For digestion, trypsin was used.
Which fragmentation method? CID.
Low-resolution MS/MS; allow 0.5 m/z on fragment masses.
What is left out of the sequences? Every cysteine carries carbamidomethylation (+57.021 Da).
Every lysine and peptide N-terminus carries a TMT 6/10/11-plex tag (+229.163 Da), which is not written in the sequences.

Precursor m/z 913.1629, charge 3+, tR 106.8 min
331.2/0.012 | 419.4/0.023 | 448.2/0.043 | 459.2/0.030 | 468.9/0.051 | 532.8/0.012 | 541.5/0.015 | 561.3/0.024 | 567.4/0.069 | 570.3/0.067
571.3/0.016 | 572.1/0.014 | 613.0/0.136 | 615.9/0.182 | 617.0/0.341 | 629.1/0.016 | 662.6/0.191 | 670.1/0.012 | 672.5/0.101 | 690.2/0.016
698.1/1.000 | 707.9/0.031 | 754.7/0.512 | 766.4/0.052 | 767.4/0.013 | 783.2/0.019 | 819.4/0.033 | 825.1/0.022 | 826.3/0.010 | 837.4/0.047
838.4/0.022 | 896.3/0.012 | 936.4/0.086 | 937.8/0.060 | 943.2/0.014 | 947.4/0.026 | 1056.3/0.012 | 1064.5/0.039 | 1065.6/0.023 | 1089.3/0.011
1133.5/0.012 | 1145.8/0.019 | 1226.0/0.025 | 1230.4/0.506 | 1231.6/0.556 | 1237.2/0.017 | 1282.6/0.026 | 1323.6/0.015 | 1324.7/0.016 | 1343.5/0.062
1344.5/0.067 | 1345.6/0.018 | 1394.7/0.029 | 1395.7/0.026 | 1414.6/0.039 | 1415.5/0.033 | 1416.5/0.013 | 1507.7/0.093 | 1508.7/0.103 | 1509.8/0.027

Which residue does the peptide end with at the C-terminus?
Arginine (R)

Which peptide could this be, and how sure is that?
  GIGLPVAVQCVALPWQEELCLR: 99%

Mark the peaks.
448.2 -> y3; 561.3 -> y4; 570.3 -> b4; 571.3 -> b4+i; 613.0 -> b10^2; 615.9 -> y9^2; 662.6 -> b11^2; 672.5 -> y10^2; 690.2 -> y5; 698.1 -> b12^2; 707.9 -> y11^2; 754.7 -> b13^2; 766.4 -> b6; 767.4 -> b6+i; 837.4 -> b7; 838.4 -> b7+i; 936.4 -> b8; 947.4 -> y7; 1064.5 -> b9; 1065.6 -> b9+i; 1133.5 -> y8; 1230.4 -> y9; 1282.6 -> b21^2; 1323.6 -> b11; 1343.5 -> y10; 1394.7 -> b12; 1395.7 -> b12+i; 1414.6 -> y11; 1415.5 -> y11+i; 1507.7 -> b13; 1508.7 -> b13+i

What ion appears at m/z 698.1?
m/z 698.1 is identified as b12^2, representing the first 12 residues (GIGLPVAVQCVA), charge 2+.